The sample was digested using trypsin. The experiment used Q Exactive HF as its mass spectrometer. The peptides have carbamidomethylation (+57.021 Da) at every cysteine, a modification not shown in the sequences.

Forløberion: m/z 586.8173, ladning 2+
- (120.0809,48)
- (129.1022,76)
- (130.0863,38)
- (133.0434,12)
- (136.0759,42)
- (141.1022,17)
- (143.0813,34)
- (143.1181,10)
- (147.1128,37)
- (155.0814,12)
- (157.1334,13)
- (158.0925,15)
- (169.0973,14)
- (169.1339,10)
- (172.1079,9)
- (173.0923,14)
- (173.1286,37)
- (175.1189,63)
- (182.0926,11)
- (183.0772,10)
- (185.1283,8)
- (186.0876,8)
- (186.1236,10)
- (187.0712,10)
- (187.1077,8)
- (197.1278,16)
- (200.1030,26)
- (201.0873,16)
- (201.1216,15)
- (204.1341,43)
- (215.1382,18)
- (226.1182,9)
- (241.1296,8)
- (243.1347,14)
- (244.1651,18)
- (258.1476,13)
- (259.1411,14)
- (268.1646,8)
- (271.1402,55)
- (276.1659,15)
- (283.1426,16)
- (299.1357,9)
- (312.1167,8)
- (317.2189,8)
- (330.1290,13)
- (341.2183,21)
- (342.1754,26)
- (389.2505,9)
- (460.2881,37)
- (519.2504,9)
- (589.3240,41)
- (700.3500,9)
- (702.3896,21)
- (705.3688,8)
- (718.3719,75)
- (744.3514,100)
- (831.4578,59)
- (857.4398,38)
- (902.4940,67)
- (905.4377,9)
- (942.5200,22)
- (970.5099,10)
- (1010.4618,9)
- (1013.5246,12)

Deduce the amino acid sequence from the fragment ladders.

Precursor (2+) at m/z 586.8173: neutral mass 1171.620 Da.

y series | from C-terminus | start H2O + H+ (19.018):
y1 175.1189: +156.1011 = R
y2 276.1659: +101.0470 = T
y3 389.2505: +113.0846 = L/I
y4 460.2881: +71.0376 = A
y5 589.3240: +129.0359 = E
y6 718.3719: +129.0479 = E
y7 831.4578: +113.0859 = L/I
y8 902.4940: +71.0362 = A
Final y -> MH+: 270.13 = possibly N + R

b ladder, read from the N-terminal end, beginning with a proton (1.007):
b2 143.0813: +142.0740 = perhaps A + A
b3 271.1402: +128.0589 = Q
b4 342.1754: +71.0352 = A

So far the sequence reads [142.0740 Da]QALEEALTR, with masses in place of the unread parts. Any L could be I.

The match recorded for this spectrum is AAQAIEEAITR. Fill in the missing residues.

AA accounts for the 142.0740 gap (calc. 142.074).
The peptide's calculated mass is 1171.620 Da.

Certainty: secure, 99%
Peak assignments:
m/z 718.3719: y6
m/z 902.4940: y8
m/z 175.1189: y1
m/z 831.4578: y7
m/z 271.1402: b3
m/z 589.3240: y5
m/z 460.2881: y4
m/z 143.0813: b2
m/z 342.1754: b4
m/z 276.1659: y2
m/z 158.0925: y1-NH3
m/z 259.1411: y2-NH3
m/z 330.1290: int EEA
m/z 1013.5246: y9-NH3
m/z 389.2505: y3
m/z 312.1167: int EEA-H2O